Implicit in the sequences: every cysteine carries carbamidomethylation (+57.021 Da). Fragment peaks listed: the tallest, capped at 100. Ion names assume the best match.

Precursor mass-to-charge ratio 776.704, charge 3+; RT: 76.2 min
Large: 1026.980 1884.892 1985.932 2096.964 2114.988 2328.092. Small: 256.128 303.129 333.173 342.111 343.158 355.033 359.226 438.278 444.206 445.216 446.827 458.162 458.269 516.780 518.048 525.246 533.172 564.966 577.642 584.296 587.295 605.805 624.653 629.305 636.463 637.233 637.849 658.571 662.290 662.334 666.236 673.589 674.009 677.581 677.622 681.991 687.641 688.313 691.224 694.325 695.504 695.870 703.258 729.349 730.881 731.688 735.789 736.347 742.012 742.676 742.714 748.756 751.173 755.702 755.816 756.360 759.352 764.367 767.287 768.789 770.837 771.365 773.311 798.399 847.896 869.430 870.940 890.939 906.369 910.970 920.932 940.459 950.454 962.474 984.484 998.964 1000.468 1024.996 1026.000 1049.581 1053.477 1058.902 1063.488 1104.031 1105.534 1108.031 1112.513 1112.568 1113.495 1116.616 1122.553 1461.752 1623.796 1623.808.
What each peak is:
333.173: y3
662.334: y6
516.780: y9²⁺
637.849: y11²⁺
730.881: y13²⁺
1623.808: y14
869.430: y15²⁺
1884.892: y16
1985.932: y17
2114.988: y18
343.158: b3
444.206: b4
1026.980: b18²⁺
984.484: y17-H2O²⁺
2096.964: y18-H2O
2328.092: precursor
458.269: internal-RTIS
Candidate: NVETM[Oxidation]NYADIERTISELGEK (99%)
Mods: oxidation on M5
Monoisotopic mass: 2327.0951 Da
Bonds covered: 11 of 19
Source protein: Dihydrolipoyllysine-residue succinyltransferase component of 2-oxoglutarate dehydrogenase complex, mitochondrial (DLST, P11179)
Location: 336-355
Taxon: Bos taurus
Order not fixed by the main ion series: N1-V2, A8-D9, I10-E11, R12-I14, S15-L17, E19-K20

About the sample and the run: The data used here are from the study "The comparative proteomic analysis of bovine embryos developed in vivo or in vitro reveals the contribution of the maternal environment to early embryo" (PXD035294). Organism(s): Bos taurus. Experimental condition: material: pool of 4 embryos; time: blastocyst. enzyme=trypsin. MS instrument: timsTOF.